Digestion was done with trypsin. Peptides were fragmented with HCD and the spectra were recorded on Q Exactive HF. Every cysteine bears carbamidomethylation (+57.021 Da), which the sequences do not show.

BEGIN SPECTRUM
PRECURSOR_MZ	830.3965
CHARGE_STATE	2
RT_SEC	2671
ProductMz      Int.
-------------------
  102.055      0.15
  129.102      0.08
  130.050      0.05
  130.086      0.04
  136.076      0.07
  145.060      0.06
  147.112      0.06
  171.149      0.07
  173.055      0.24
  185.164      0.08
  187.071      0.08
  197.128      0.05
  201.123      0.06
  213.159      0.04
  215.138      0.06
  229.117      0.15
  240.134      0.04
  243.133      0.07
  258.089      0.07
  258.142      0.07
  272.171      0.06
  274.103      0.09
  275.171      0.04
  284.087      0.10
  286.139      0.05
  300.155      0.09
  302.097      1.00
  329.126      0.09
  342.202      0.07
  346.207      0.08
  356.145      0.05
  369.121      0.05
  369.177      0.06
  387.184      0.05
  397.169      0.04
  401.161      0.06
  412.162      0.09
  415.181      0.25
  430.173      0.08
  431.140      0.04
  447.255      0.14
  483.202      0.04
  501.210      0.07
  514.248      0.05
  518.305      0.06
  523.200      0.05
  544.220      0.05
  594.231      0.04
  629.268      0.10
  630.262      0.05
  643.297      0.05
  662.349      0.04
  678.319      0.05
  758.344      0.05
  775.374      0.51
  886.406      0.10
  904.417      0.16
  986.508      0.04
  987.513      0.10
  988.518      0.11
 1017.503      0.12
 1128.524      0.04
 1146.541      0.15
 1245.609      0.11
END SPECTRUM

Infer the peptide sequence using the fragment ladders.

A precursor at m/z 830.3965 with charge 2+ means a neutral mass of 1658.778 Da.

Reading the y ions from the C-terminus, with water plus a proton (19.018) as the start:
y1 147.112: +128.094 = K
y2 275.171: +128.059 = Q
y3 346.207: +71.036 = A
y4 447.255: +101.048 = T
y6 678.319: +231.064 = a gap that may be A + C(+57.02) (this step gives no order)
y7 775.374: +97.055 = P
y8 904.417: +129.043 = E
y9 1017.503: +113.086 = L/I
y10 1146.541: +129.038 = E
y11 1245.609: +99.068 = V
What remains between the final y ion and the whole peptide (MH+)? 414.18 = residues left unassigned

b series, N-terminal end first, starting from the mass of a proton (1.007):
b2 173.055: +172.048 = a gap that may be D + G (this step gives no order)
b3 302.097: +129.042 = E
b4 415.181: +113.084 = L/I
b5 514.248: +99.067 = V
b6 643.297: +129.049 = E

The steps fix [172.048 Da]ELVELEP[231.064 Da]TAQK, where a mass stands for residues that they leave open. L stands for leucine or isoleucine, which have the same mass.

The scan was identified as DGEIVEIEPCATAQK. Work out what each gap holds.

172.048 = DG (calculated 172.048)
231.064 = C(cam)A (calculated 231.068)
The whole peptide comes to 1658.782 Da, against 1658.778 measured.

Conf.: secure
Ion assignments: 102.055: Imm-E, 129.102: y1-18, 130.086: y1-17, 145.060: a2, 147.112: y1, 173.055: b2, 185.164: int(IV-28), 187.071: int(GE), 201.123: int(VE-28), 213.159: int(IV), 215.138: int(EI-28), 229.117: int(VE), 243.133: int(EI), 258.089: int(PC), 258.142: y2-17, 274.103: a3, 275.171: y2, 284.087: b3-18, 300.155: int(GEI), 302.097: b3, 329.126: int(PCA), 342.202: int(EIV), 346.207: y3, 387.184: a4, 397.169: b4-18, 415.181: b4, 430.173: int(PCAT), 447.255: y4, 501.210: int(PCATA), 514.248: b5, 629.268: int(PCATAQ), 643.297: b6, 678.319: y6, 758.344: y7-17, 775.374: y7, 886.406: y8-18, 904.417: y8, 1017.503: y9, 1128.524: y10-18, 1146.541: y10, 1245.609: y11